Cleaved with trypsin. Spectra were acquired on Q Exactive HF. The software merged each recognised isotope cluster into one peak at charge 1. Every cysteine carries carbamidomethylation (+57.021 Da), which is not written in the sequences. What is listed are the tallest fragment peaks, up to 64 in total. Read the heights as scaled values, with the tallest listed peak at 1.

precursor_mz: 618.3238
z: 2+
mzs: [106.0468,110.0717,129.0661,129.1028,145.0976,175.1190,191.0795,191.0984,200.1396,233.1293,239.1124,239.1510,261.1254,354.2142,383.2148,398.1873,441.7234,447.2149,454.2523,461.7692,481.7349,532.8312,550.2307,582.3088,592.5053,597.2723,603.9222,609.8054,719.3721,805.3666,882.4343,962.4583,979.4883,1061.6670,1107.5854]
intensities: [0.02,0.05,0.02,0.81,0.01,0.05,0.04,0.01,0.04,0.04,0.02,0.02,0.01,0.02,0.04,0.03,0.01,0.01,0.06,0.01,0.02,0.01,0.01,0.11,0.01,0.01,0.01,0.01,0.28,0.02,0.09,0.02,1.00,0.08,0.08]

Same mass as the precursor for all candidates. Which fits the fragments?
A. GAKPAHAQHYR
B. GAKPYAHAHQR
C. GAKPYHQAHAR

Final answer: C, GAKPYHQAHAR.

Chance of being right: 99%
Interpreted peaks: immonium H = 110.0717, b2 = 129.0661, y1 = 175.1190, int AK = 200.1396, int PY-CO = 233.1293, b3-H2O = 239.1510, int PY = 261.1254, b4 = 354.2142, y3 = 383.2148, y7++ = 441.7234, y4 = 454.2523, y8-NH3++ = 481.7349, y5 = 582.3088, parent-NH3++ = 609.8054, y6 = 719.3721, y7 = 882.4343, y8-NH3 = 962.4583, y8 = 979.4883, y9 = 1107.5854